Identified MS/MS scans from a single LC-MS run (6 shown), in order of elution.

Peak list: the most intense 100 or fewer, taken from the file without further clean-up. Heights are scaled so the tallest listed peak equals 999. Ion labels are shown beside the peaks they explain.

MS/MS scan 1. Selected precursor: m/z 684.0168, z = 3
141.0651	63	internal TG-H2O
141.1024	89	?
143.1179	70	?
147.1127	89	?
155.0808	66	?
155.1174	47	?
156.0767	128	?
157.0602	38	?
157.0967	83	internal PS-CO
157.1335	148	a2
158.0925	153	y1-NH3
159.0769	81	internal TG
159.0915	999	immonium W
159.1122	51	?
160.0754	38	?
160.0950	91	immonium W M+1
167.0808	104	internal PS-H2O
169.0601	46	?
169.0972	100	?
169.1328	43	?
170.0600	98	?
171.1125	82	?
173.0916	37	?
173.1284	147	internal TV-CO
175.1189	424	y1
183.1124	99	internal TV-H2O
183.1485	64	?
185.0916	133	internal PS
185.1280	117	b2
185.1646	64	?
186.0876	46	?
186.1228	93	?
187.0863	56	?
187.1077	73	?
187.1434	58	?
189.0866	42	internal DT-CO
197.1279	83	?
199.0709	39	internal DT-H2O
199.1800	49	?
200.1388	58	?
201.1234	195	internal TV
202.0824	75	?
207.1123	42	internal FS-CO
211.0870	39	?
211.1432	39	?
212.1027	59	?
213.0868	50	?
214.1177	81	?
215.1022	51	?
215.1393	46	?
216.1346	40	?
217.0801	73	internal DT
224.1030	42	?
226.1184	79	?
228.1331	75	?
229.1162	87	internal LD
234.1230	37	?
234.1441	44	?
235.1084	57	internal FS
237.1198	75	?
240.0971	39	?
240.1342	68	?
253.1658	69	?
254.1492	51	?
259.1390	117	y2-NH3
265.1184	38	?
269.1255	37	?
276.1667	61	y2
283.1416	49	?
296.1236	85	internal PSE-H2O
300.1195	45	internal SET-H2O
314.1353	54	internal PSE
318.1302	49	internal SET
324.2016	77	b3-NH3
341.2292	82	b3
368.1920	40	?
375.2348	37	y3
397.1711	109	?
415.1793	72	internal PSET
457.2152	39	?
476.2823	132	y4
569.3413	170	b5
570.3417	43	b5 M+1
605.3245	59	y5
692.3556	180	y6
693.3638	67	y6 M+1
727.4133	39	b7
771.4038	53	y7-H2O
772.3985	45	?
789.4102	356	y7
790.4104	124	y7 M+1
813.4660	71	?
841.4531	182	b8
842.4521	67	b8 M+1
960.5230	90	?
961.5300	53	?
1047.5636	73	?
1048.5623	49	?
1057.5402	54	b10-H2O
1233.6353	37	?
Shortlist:
  ALRLDTGNFSWPSETVTR, confident
Modifications: none
Explained intensity: 61%
Order taken from the database: A1-L2, L4-D5, T6-G7, F9-W11

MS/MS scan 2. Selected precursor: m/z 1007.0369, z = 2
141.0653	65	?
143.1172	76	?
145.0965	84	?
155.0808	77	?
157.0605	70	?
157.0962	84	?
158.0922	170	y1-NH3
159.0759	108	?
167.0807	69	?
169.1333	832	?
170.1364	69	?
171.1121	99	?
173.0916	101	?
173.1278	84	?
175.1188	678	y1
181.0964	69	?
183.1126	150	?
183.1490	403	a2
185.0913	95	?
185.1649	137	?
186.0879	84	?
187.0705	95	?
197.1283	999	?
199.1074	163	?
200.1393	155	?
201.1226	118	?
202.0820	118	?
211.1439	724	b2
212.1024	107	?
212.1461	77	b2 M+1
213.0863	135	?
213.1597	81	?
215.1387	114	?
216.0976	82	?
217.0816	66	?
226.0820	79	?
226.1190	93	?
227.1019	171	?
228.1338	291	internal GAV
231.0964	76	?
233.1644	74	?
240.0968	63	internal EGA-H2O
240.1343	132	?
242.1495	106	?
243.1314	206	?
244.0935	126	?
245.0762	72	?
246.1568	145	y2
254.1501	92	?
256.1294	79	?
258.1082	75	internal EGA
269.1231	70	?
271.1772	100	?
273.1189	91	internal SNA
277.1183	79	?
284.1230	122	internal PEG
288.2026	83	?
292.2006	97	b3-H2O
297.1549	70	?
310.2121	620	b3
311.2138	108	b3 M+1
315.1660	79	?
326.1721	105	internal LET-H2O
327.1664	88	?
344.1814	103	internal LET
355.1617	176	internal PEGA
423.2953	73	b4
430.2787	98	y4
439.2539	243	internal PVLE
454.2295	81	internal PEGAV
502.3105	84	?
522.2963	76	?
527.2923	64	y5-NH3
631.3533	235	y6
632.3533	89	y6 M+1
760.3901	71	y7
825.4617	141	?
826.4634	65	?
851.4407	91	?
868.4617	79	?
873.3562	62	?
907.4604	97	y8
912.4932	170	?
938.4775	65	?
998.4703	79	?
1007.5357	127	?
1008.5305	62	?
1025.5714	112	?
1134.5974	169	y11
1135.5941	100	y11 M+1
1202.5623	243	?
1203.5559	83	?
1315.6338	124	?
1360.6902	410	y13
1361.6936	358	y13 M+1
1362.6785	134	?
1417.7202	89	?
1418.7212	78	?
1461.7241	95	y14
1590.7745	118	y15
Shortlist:
  IPVLETPEGAVFESNAIAR, confident
Modifications: none
Explained intensity: 43%
Order taken from the database: I1-P2, P7-E8, G9-V11, S14-N15, A16-I17

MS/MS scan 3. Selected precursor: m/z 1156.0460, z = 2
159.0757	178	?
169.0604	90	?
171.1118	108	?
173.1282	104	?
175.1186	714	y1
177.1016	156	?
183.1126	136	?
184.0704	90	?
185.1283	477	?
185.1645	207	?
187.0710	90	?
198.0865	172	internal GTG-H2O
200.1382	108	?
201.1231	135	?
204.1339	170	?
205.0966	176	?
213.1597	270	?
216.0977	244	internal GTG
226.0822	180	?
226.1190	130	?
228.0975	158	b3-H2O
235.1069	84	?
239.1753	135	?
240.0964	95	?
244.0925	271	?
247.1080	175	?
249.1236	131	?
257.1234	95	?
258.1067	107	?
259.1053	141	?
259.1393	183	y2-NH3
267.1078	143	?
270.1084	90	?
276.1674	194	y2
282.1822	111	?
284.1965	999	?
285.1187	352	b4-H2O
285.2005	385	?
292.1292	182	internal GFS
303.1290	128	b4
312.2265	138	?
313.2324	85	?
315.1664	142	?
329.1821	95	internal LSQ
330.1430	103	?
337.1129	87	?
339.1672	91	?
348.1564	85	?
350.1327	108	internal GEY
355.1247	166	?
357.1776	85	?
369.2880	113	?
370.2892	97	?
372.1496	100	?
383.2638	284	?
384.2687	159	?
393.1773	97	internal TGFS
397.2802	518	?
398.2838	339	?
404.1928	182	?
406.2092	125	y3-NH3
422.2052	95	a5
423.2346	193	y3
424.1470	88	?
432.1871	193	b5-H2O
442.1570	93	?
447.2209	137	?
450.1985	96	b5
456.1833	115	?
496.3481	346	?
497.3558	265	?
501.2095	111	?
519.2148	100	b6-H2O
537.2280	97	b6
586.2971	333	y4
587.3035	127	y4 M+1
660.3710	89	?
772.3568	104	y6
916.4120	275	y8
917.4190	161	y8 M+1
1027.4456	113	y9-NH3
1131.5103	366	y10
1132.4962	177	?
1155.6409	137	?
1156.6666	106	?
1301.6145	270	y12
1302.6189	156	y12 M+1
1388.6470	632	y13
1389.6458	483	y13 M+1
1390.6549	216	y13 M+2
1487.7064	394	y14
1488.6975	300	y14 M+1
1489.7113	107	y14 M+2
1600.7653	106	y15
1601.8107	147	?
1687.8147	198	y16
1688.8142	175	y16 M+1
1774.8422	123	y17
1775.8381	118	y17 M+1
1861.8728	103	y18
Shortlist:
  SGTGFSSSIVSGLSQGSGEYFTR, confident
Modifications: none
Explained intensity: 45%
Order taken from the database: S1-G4, G12-L13, S14-Q15, G16-S17, G18-E19

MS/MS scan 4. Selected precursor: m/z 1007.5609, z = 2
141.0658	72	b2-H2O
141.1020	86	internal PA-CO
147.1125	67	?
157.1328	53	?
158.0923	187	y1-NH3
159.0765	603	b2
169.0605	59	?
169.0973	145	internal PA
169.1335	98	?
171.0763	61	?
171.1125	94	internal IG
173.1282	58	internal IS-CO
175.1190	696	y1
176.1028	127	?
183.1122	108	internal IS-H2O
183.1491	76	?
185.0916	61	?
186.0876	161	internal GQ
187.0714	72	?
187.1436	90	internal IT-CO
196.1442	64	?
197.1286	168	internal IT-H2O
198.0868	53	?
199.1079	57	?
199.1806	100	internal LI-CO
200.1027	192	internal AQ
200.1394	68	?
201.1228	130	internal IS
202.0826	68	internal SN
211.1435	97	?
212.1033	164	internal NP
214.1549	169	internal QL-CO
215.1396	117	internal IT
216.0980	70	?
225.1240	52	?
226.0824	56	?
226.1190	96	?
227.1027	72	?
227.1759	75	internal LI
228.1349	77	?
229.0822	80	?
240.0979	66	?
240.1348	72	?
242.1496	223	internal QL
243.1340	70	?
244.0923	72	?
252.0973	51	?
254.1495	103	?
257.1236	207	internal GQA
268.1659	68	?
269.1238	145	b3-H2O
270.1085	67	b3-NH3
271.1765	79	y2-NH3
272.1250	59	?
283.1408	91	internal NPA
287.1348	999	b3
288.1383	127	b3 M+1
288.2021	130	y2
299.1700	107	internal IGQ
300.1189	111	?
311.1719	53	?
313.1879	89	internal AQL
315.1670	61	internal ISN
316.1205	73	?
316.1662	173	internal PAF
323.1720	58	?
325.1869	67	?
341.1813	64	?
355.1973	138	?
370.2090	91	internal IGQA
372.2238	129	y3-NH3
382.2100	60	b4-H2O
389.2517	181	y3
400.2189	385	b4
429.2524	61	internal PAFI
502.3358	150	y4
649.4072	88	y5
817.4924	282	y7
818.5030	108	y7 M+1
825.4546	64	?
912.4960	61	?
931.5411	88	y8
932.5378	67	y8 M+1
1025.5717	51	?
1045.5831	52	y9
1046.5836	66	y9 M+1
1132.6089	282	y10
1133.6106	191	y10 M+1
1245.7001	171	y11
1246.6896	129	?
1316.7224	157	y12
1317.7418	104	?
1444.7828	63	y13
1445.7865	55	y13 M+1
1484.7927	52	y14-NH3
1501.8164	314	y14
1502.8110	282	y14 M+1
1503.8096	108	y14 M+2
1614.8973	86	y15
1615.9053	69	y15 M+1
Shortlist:
  SAQLIGQAISNNPAFITLR, confident
Modifications: none
Explained intensity: 76%
Order taken from the database: S1-A2, P13-A14

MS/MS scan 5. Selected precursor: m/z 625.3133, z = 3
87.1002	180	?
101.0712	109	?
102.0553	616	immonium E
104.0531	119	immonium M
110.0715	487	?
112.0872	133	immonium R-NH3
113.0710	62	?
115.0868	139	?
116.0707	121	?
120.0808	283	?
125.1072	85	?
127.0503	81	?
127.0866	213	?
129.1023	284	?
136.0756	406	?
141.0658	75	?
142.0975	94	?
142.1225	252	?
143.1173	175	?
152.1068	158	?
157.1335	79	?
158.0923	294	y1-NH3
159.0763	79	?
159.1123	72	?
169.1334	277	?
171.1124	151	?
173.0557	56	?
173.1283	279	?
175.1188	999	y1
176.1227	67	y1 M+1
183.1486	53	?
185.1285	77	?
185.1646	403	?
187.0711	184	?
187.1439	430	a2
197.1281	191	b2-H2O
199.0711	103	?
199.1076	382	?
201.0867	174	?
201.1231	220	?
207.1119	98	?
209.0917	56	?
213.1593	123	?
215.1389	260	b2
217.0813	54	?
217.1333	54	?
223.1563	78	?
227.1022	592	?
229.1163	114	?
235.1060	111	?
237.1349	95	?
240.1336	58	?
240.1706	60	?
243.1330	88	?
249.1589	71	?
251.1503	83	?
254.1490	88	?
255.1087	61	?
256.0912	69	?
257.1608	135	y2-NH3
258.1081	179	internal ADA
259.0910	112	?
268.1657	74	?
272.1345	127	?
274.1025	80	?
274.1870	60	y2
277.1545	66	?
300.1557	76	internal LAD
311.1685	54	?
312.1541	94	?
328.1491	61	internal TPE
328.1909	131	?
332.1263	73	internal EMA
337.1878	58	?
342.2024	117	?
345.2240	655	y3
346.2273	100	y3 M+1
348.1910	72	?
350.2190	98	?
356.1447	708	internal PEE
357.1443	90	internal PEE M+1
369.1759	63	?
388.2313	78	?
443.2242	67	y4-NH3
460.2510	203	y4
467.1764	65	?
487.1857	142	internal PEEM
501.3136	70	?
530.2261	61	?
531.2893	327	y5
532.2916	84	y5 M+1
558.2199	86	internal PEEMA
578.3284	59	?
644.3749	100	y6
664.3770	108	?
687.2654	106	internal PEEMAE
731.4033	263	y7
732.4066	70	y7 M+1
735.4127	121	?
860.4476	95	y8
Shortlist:
  LTPEEMAEIESLADAVR, confident
Modifications: none
Explained intensity: 42%
Order taken from the database: L1-T2, P3-I9

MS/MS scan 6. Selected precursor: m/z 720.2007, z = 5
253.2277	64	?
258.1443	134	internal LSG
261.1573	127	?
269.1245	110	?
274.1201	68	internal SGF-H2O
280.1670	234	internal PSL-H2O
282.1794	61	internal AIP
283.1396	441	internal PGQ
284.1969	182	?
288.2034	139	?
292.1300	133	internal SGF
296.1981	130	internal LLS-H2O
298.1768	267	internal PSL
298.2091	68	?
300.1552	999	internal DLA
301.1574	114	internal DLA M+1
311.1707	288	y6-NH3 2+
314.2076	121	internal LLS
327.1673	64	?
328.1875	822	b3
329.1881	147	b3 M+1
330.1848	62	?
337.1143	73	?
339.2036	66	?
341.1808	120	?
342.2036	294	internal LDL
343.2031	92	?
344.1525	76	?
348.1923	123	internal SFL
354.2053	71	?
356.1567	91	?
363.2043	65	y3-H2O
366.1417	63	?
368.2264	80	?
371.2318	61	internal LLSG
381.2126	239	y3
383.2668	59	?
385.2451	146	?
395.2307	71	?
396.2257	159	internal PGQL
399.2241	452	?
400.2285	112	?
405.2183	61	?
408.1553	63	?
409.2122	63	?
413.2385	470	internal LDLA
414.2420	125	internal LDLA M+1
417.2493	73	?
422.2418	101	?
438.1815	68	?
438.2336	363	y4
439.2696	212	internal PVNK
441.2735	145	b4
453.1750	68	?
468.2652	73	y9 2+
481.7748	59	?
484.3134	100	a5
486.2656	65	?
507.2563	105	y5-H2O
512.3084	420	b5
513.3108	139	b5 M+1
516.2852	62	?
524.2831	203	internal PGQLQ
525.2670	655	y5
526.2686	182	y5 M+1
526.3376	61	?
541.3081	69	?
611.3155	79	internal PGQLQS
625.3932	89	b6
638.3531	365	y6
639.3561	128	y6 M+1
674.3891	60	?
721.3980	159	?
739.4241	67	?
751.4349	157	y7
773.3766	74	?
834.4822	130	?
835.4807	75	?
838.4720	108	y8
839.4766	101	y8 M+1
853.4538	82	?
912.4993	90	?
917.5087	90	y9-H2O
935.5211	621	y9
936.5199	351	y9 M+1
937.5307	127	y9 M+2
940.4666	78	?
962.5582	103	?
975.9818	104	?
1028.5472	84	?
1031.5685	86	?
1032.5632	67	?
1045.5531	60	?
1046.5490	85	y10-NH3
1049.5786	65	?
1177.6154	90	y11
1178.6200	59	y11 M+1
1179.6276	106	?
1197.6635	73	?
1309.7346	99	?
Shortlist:
  VLDLAIPVNKPGQLQSFLLSGTQNQPSLLSGFSK, fairly confident
Modifications: none
Explained intensity: 68%
Order taken from the database: V1-D3, P7-Q23, N24-Q25, F32-K34

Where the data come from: The proteins were cleaved with trypsin. Peptide fragmentation: HCD.